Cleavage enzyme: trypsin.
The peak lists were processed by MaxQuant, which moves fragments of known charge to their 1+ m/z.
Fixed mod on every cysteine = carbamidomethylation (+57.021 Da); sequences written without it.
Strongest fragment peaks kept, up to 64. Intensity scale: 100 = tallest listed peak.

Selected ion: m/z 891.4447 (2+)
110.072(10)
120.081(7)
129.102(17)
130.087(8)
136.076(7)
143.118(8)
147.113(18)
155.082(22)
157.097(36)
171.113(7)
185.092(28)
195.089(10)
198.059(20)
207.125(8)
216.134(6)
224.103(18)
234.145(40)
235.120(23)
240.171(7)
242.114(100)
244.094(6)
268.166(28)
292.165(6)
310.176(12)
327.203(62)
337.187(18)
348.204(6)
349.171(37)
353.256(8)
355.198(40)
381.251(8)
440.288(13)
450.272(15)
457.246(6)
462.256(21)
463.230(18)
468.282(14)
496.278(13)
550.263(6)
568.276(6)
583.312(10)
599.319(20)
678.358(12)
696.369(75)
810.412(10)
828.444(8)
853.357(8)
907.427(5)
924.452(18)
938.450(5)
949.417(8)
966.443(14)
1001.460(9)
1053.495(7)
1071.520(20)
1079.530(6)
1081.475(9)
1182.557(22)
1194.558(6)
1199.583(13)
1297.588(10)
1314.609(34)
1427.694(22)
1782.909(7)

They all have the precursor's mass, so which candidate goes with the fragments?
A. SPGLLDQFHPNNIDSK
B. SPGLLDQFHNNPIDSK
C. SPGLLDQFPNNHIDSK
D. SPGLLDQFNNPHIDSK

Best fit: D
In terms of matched b and y ions, the counts are 14 for A, 14 for B, 15 for C and 17 for D.

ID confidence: high
Peak labels: b(3) 242.11 | y(6) 696.37 | a(4) 327.20 | b(4) 355.20 | y(2) 234.15 | y(3) 349.17 | a(2) 157.10 | y(11) 1314.61 | b(2) 185.09 | int. PGL 268.17 | int. PH 235.12 | y(12) 1427.69 | int. PG 155.08 | y(10)-17 1182.56 | y(4) 462.26 | y(5) 599.32 | y(9) 1071.52 | int. PHID 463.23 | b(4)-18 337.19 | y(1) 147.11 | y(8) 924.45 | b(3)-18 224.10 | y(1)-18 129.10 | b(5)-18 450.27 | b(5) 468.28 | y(10) 1199.58 | a(5) 440.29 | int. PGLLD 496.28 | y(6)-18 678.36 | imm H 110.07 | y(7) 810.41 | b(6) 583.31 | y(11)-17 1297.59 | int. GL-28 143.12 | y(1)-17 130.09 | int. PH-28 207.13 | int. PGLL 381.25 | imm F 120.08 | int. GL 171.11 | y(2)-18 216.13 | int. PHIDS 550.26 | int. PHI 348.20 | int. DQ 244.09 | y(8)-17 907.43